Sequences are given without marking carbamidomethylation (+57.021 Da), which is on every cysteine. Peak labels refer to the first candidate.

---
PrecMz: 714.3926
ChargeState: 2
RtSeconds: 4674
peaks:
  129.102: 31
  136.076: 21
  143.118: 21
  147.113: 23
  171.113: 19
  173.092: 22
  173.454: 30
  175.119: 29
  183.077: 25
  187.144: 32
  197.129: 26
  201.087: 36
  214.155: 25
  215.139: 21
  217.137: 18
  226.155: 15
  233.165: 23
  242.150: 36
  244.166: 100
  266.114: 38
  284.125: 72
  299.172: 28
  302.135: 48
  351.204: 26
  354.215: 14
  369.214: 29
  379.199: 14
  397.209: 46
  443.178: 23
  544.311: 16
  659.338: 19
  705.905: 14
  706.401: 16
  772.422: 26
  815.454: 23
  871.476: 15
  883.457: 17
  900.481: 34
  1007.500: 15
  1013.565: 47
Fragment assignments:
| m/z | ion |
|---|---|
| 244.17 | y2 |
| 284.13 | b3-18 |
| 302.14 | b3 |
| 1013.57 | y9 |
| 397.21 | b4-18 |
| 242.15 | internal-IQ |
| 201.09 | b2 |
| 900.48 | y8 |
| 187.14 | internal-TI-28 |
| 129.10 | y1-18 |
| 772.42 | y7 |
| 197.13 | internal-VP |
| 183.08 | b2-18 |
| 214.16 | internal-IQ-28 |
| 147.11 | y1 |
| 173.09 | a2 |
| 215.14 | internal-TI |
| 659.34 | y6 |
| 883.46 | y8-17 |
| 544.31 | y5 |
| 226.16 | y2-18 |
Ranking:
#1 EATIIQIDNSVPK: 0.99
Chemical formula: C62H106N16O22
Calculated mass: 1426.7668 Da
Error: +2.7 ppm
Intensity explained: 63%
From protein: site-specific DNA-methyltransferase (adenine-specific) (HMPREF0397_1331, D5RDP6)
Position in protein: 926-938
Organism: Fusobacterium nucleatum
Measured neutral mass: 1426.771 Da
Order not fixed by the main ion series: E1-A2, N9-V11

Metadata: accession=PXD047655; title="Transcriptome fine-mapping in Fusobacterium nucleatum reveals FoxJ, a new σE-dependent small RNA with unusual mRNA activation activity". Species: Fusobacterium nucleatum subsp. nucleatum ATCC 23726. Conditions of this sample: strain: ATCC 23726; material: cells; genome: NZ_CP028109.1. Proteins were cut into peptides with trypsin. How were the spectra acquired? On Orbitrap Fusion, using HCD.